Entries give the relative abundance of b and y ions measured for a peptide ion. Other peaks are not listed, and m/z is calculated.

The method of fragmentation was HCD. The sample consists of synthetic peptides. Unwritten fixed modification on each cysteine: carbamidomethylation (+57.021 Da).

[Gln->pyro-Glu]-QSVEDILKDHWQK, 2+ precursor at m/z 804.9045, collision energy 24
147.113 14 y1
275.171 35 y2
298.140 8 b3
427.182 14 b4
461.251 37 y3
534.303 56 y8(2+)
542.209 93 b5
574.783 6 b10(2+)
591.817 37 y9(2+)
598.310 70 y4
655.293 47 b6
656.338 22 y10(2+)
667.822 18 b11(2+)
705.872 8 y11(2+)
713.337 47 y5
731.852 100 b12(2+)
768.377 17 b7
841.432 61 y6
954.516 54 y7
1011.499 58 b9
1067.600 16 y8
1148.558 33 b10
1182.627 12 y9
1334.638 23 b11
1462.696 8 b12

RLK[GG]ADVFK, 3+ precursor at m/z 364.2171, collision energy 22
147.113 31 y1
254.642 5 y4(2+)
256.669 36 b3(2+)
270.192 24 b2
290.160 8 y5(2+)
292.187 14 b4(2+)
294.181 62 y2
349.701 11 b5(2+)
393.250 59 y3
399.235 6 b6(2+)
411.229 13 y6(2+)
472.769 3 b7(2+)
508.277 83 y4
512.330 11 b3
579.314 100 y5
583.367 8 b4
698.394 10 b5
797.463 9 b6

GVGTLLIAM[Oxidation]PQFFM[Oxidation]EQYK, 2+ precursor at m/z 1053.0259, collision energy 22
147.113 1 y1
310.176 3 y2
315.166 1 b4
428.250 5 b5
438.235 3 y3
541.334 20 b6
567.277 2 y4
654.419 22 b7
714.313 6 y5
725.456 17 b8
782.862 2 y12(2+)
839.404 6 y13(2+)
861.381 7 y6
872.491 41 b9
895.946 5 y14(2+)
946.470 1 y15(2+)
974.981 6 y16(2+)
1233.561 100 y9
1244.671 3 b12
1380.596 35 y10
1451.633 57 y11
1564.717 28 y12
1677.802 9 y13

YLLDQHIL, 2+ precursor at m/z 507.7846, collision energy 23
132.102 12 y1
245.186 7 y2
277.155 54 b2
369.711 6 y6(2+)
390.239 4 b3
442.237 4 b7(2+)
505.266 4 b4
510.303 7 y4
625.330 24 y5
738.414 100 y6
770.383 4 b6
851.499 12 y7
883.467 3 b7

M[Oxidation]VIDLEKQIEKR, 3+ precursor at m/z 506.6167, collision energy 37
175.119 62 y1
247.111 21 b2
303.214 74 y2
360.195 8 b3
401.251 22 y6(2+)
432.257 39 y3
465.772 16 y7(2+)
475.222 5 b4
522.314 42 y8(2+)
545.341 78 y4
579.828 66 y9(2+)
636.370 41 y10(2+)
673.399 100 y5
685.904 7 y11(2+)
717.349 9 b6
801.494 61 y6
930.537 38 y7
1043.621 15 y8
1158.648 16 y9

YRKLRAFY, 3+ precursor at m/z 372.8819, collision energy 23
182.081 31 y1
320.172 1 b2
329.150 2 y2
359.230 6 b5(2+)
394.748 14 b6(2+)
448.267 3 b3
468.282 100 b7(2+)
477.288 38 y7(2+)
556.288 4 y4
669.372 1 y5

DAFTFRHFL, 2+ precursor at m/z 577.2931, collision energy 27
132.102 2 y1
187.071 27 b2
279.170 40 y2
334.140 20 b3
360.203 2 y5(2+)
410.727 22 y6(2+)
416.229 12 y3
435.187 11 b4
438.212 48 b7(2+)
484.261 100 y7(2+)
511.746 74 b8(2+)
519.780 49 y8(2+)
572.330 17 y4
719.399 50 y5
738.357 21 b6
820.446 97 y6
875.416 89 b7
967.515 37 y7
1022.484 2 b8

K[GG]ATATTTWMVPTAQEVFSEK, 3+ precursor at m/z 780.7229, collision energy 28
147.113 4 y1
314.182 4 b2
363.187 4 y3
415.230 2 b3
488.248 9 b8(2+)
510.256 7 y4
553.769 6 b9(2+)
568.285 47 y10(2+)
587.315 4 b5
603.303 2 b10(2+)
609.324 6 y5
617.819 5 y11(2+)
688.362 5 b6
789.410 22 b7
866.425 6 y7
937.463 10 y8
975.489 26 b8
1038.510 9 y9
1049.512 3 y19(2+)
1106.530 24 b9
1135.563 100 y10
1205.598 12 b10
1234.631 8 y11
1365.672 3 y12

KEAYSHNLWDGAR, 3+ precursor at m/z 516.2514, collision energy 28
175.119 12 y1
246.156 1 y2
258.145 5 b2
302.646 2 y5(2+)
303.178 52 y3
329.182 2 b3
358.672 33 b6(2+)
415.693 96 b7(2+)
418.204 48 y4
472.235 38 b8(2+)
484.738 14 y8(2+)
492.245 3 b4
528.255 16 y9(2+)
565.275 7 b9(2+)
579.277 7 b5
604.284 100 y5
609.786 14 y10(2+)
622.788 12 b10(2+)
645.305 61 y11(2+)
651.299 2 b11(2+)
686.818 2 b12(2+)
709.826 83 y12(2+)
716.336 15 b6
717.368 44 y6
830.379 6 b7
831.411 35 y7
943.463 4 b8
968.470 2 y8
1055.502 3 y9